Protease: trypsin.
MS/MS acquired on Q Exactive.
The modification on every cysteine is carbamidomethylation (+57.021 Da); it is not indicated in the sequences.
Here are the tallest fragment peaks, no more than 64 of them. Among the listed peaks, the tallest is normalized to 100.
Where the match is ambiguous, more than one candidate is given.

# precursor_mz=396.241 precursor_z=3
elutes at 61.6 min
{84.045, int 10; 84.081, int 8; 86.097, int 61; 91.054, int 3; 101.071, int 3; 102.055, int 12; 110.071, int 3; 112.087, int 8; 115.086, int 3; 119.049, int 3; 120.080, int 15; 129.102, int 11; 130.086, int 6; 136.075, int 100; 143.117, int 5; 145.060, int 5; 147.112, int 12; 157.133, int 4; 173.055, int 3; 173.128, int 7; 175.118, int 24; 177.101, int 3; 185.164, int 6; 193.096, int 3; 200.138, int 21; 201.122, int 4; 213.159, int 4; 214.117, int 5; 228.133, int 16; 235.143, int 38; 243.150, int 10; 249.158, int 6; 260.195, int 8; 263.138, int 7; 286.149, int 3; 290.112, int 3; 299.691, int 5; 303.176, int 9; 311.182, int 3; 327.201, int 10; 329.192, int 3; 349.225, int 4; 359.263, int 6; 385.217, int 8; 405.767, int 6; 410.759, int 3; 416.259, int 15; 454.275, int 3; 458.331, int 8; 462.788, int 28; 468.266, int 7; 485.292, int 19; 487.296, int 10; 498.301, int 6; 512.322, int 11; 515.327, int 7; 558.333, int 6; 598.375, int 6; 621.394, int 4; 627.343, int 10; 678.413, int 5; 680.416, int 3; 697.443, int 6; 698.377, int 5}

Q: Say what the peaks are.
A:
  175.118 y1
  485.292 y4
  243.150 y4^2
  598.375 y5
  299.691 y5^2
  697.443 y6
  349.225 y6^2
  405.767 y7^2
  462.788 y8^2
  512.322 y9^2
  263.138 b2
  468.266 y4-NH3
  680.416 y6-NH3
  454.275 y8-NH3^2
  235.143 a2
  185.164 int(IV-CO)
  200.138 int(NI-CO)
  213.159 int(IV)
  214.117 int(VN)
  228.133 int(NI)
  311.182 int(PGR)
  327.201 int(VNI)
  86.097 immonium L/I
  112.087 immonium R-NH3
  136.075 immonium Y

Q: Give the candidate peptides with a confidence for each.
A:
1. YVNIVIPGRR (prob. 99%)

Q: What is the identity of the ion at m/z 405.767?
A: The peak at m/z 405.767 is the ion y7^2, which here means the last 7 residues (IVIPGRR), charge 2+.